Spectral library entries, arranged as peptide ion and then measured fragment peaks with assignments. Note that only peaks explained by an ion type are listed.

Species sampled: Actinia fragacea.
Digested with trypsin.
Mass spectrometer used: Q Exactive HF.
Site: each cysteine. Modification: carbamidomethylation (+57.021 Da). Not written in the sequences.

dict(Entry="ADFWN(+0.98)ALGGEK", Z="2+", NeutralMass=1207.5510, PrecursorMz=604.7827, mass=[102.055,120.081,129.102,147.112,157.133,159.076,159.091,185.128,187.071,306.143,333.176,390.197,503.280,574.316,689.346,875.424], relInt=[0.05,1.00,0.20,0.09,0.10,0.05,0.22,0.05,0.10,0.07,0.06,0.20,0.12,0.16,0.41,0.38], ion=["imm E","imm F","y1-18","y1","internal AL-28","a2","imm W","internal AL","b2","a3","y3","y4","y5","y6","y7","y8"])
Posterior probability: 0.98

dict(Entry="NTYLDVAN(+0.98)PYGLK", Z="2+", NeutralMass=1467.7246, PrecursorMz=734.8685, mass=[129.102,130.086,136.075,147.113,188.102,198.087,216.097,249.159,265.118,277.154,317.217,318.144,361.148,379.160,392.180,431.228,577.332,692.358,763.396,862.464,977.491,1090.575,1253.635], relInt=[0.07,0.06,0.91,0.11,0.32,0.15,0.36,0.11,0.06,0.06,0.13,0.07,0.18,0.29,0.09,0.08,1.00,0.16,0.34,0.21,0.57,0.39,0.22], ion=["y1-18","y1-17","imm Y","y1","a2","b2-18","b2","internal YL-28","internal TY","internal YL","y3","internal PYG","b3-18","b3","internal YLD","internal PYGL","y5","y6","y7","y8","y9","y10","y11"])
Posterior probability: 0.99

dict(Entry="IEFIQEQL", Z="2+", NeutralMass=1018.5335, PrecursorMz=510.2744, mass=[101.071,102.055,120.081,132.102,215.138,225.122,233.164,240.097,242.149,243.133,258.107,260.160,261.159,277.117,368.156,371.191,372.174,386.165,389.216,390.200,475.289,499.248,503.283,518.258,631.340], relInt=[0.31,0.24,0.20,0.28,0.28,0.04,0.23,0.23,0.26,1.00,0.21,0.05,0.09,0.07,0.04,0.09,0.05,0.04,0.08,0.57,0.10,0.07,0.16,0.10,0.08], ion=["imm Q","imm E","imm F","y1","a2","b2-18","internal FI-28","internal QE-18","y2-18","b2","internal QE","y2","internal FI","internal EF","internal QEQ-18","y3-18","y3-17","internal QEQ","internal FIQ","b3","a4","y4-18","b4","internal EFIQ","b5"])
Posterior probability: 0.99

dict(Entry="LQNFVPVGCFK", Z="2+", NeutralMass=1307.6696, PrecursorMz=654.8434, mass=[120.081,129.102,147.112,225.123,234.123,242.149,243.108,262.118,356.192,361.186,414.178,454.210,475.265,503.260,511.232,561.247,707.352,806.421,953.489,1067.532], relInt=[0.07,0.05,0.05,0.12,0.05,0.32,0.05,0.07,0.16,0.08,0.06,0.06,0.06,0.05,0.18,0.05,1.00,0.21,0.08,0.25], ion=["imm F","y1-18","y1","b2-17","internal NF-28","b2","internal QN","internal NF","b3","internal NFV","internal PVGC","y3","a4","b4","y4","internal PVGCF","y6","y7","y8","y9"])
Posterior probability: 0.99